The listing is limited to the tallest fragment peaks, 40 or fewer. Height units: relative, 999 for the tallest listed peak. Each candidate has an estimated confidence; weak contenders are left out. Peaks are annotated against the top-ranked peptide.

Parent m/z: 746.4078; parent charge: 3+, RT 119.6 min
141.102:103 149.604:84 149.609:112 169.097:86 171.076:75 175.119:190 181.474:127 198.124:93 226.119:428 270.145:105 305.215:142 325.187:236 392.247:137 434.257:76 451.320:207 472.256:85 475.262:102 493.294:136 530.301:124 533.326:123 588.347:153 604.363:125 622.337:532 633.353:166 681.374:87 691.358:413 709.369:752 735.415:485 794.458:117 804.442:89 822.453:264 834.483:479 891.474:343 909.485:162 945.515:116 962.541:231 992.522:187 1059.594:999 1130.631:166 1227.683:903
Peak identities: 175.119 y1 +R; 475.262 y4 +QAT; 588.347 y5 +L; 735.415 y6 +F; 834.483 y7 +V; 962.541 y8 +Q; 1059.594 y9 +P; 530.301 y9²⁺; 1130.631 y10 +A; 1227.683 y11 +P; 392.247 b1 +[TMTpro]-S; 493.294 b2 +T; 622.337 b3 +E; 709.369 b4 +S; 822.453 b5 +L; 909.485 b6 +S; 945.515 y8-NH3; 691.358 b4-H2O; 804.442 b5-H2O; 891.474 b6-H2O; 992.522 b7-H2O; 681.374 a4; 794.458 a5; 141.102 int(PA-CO); 169.097 int(PA); 198.124 int(PQ-CO); 226.119 int(PQ); 270.145 int(TPA); 325.187 int(PQV); 472.256 int(PQVF); 305.215 cleaved tag
First choice: [TMTpro]-STESLSTPAPQVFLQATR [0.99]
Modified residues: a TMTpro tag on the N-terminus
Formula: C92[13C]7H162N24[15N]2O32
Monoisotopic mass: 2236.2024 Da
Precursor mass error: -0.4 ppm
Bond coverage: 15 of 17
Taxon: Mus musculus
Measured neutral mass: 2236.202 Da
Residues whose order the peaks leave open: Q15-T17

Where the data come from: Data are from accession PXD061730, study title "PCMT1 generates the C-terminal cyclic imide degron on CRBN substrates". The study's record names Homo sapiens and Mus musculus. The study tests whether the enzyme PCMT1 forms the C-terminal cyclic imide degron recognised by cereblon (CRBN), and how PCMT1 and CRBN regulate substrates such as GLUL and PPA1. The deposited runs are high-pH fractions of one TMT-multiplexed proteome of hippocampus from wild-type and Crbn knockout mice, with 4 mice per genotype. The sample: run type: fraction series; material: hippocampus; tmt channels: wild type and Crbn knockout mice (4 each); fraction: 14. The proteins had been digested by trypsin. Tandem mass spectra were obtained on Orbitrap Eclipse by means of HCD fragmentation.